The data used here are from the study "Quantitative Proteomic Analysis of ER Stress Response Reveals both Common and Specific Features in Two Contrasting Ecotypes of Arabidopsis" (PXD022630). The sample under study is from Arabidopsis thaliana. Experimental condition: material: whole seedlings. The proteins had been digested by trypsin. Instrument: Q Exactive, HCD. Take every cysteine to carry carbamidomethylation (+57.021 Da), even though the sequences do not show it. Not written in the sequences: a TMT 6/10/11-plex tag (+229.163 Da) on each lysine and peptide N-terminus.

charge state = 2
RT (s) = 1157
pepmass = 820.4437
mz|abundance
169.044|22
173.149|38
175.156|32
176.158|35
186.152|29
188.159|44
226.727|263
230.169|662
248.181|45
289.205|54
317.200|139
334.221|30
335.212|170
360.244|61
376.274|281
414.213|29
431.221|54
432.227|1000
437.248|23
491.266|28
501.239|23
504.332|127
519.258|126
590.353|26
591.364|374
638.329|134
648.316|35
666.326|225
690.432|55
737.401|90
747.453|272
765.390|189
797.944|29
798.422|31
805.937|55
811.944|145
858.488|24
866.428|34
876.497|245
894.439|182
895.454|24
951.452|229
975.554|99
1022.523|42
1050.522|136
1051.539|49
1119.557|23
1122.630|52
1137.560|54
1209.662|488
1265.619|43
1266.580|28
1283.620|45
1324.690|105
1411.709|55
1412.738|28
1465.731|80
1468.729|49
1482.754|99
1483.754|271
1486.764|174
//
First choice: SNSFVEGVSQK (prob. 90%)
Modifications: only the fixed ones; Chemical formula: C66[13C]8H120N16[15N]2O23; Theoretical neutral mass: 1638.8983 Da; Matched intensity: 40%; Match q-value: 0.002; Observed mass: 1638.873 Da
What each peak is: tag ion at 230.17 | a1 at 289.21 | b1 at 317.20 | y1 at 376.27 | b2-NH3 at 414.21 | y2 at 504.33 | y3 at 591.36 | b4-NH3 at 648.32 | y4 at 690.43 | y5 at 747.45 | parent-NH3^2 at 811.94 | y6-H2O at 858.49 | y6 at 876.50 | y7 at 975.55 | y8 at 1122.63 | y9 at 1209.66